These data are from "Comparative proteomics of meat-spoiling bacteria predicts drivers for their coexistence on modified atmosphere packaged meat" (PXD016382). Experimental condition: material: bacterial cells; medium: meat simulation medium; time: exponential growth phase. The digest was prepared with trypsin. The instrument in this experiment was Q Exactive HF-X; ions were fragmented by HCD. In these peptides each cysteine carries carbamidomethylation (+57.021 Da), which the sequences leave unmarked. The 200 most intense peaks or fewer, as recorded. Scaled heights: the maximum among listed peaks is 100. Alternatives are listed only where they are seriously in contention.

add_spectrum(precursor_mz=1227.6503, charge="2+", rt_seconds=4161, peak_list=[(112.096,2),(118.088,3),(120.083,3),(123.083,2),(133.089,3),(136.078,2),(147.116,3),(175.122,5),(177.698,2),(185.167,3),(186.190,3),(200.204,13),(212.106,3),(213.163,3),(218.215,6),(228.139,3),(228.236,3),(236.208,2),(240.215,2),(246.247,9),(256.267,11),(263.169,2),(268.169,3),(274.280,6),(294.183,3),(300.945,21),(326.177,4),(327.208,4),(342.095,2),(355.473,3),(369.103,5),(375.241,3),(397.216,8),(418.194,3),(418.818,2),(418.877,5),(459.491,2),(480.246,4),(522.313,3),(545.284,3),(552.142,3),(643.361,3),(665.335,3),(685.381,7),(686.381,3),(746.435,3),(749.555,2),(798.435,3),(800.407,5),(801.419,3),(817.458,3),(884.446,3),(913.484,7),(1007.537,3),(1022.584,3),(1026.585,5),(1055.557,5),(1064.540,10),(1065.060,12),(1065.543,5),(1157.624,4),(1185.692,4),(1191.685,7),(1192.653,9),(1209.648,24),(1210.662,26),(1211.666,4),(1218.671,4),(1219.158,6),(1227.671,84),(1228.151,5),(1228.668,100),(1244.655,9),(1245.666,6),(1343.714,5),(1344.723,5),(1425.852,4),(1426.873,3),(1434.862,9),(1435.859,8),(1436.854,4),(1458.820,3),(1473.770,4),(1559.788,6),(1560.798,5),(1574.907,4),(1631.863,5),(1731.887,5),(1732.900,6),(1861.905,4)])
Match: VINPGLETASEVSMLLDYFSLR
Probability: 0.99
Also possible: none found
Chemical formula: C110H176N26O35S
Calculated monoisotopic mass: 2453.2512 Da
Backbone bonds with an ion: 14 of 21
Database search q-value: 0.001
Precursor neutral mass: 2453.286 Da
Residues the ladder does not order: V1-I2, P4-E7, T8-A9, S10-E11, S20-L21
Explained peaks:
* 120.083 = imm(F)
* 136.078 = imm(Y)
* 175.122 = y_1
* 185.167 = a_2
* 213.163 = b_2
* 268.169 = internal PGL
* 327.208 = b_3
* 375.241 = y_3
* 397.216 = internal PGLE
* 522.313 = y_4
* 685.381 = y_5
* 686.381 = y_5+i
* 800.407 = y_6
* 913.484 = y_7
* 1026.585 = y_8
* 1055.557 = y_19-H2O²⁺
* 1064.540 = y_19²⁺
* 1157.624 = y_9
* 1192.653 = b_12-H2O
* 1210.662 = b_12
* 1211.666 = b_12+i
* 1244.655 = y_10
* 1245.666 = y_10+i
* 1343.714 = y_11
* 1344.723 = y_11+i
* 1559.788 = y_13
* 1560.798 = y_13+i
* 1731.887 = y_15
* 1732.900 = y_15+i